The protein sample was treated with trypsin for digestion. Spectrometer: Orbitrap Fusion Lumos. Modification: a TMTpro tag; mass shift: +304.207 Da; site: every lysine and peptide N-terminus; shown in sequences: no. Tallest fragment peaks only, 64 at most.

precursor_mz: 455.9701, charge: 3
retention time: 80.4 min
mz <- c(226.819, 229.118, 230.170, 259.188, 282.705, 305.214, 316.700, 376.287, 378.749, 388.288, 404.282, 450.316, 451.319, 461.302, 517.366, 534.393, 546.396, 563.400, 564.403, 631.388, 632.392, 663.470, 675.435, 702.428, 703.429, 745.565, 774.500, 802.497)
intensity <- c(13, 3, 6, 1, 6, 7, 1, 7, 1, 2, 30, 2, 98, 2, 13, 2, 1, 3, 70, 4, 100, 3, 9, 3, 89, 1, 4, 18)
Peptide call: VLDAVLK [very high]
PTMs: only the fixed ones
Chemical formula: C51[13C]14H114N10[15N]4O16
Calculated monoisotopic mass: 1364.8888 Da
Intensity explained: 92%
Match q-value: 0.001
Neutral mass: 1364.888 Da
Order not shown by the fragments: none
Assigned peaks:
m/z 229.118: LD internal
m/z 282.705: y2^2
m/z 305.214: whole tag
m/z 376.287: a1
m/z 404.282: b1
m/z 451.319: y1
m/z 517.366: b2
m/z 546.396: y2-H2O
m/z 564.403: y2
m/z 632.392: b3
m/z 663.470: y3
m/z 675.435: a4
m/z 703.429: b4
m/z 774.500: a5
m/z 802.497: b5